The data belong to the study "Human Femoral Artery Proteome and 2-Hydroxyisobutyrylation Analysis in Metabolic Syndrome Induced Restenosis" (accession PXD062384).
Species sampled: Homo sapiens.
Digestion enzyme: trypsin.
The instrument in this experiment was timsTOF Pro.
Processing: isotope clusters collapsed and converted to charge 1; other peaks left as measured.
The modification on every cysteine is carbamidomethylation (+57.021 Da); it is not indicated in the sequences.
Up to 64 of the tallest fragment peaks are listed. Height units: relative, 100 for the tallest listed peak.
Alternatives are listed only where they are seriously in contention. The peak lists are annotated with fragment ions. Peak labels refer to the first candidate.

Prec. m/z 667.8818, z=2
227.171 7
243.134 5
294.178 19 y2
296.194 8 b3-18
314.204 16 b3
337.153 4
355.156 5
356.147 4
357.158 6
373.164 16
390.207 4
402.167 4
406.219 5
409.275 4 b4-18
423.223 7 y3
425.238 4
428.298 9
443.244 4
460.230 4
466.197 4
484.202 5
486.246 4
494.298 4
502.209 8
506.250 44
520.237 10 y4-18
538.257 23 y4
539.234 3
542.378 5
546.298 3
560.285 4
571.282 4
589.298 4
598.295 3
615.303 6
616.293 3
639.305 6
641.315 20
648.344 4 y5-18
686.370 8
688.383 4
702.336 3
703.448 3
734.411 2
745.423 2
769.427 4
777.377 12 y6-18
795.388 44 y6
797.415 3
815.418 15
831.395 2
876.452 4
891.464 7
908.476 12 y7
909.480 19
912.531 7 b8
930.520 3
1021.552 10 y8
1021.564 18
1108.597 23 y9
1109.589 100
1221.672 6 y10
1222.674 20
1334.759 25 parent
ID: LLSLLEKDEFK, probability 99%
Mods: none
Elemental formula: C62H103N13O19
Theoretical neutral mass: 1333.7493 Da
Precursor error: -0.2 ppm
Intensity explained: 35%
Cleavages seen: 8 of 10
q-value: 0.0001
Taxon: Homo sapiens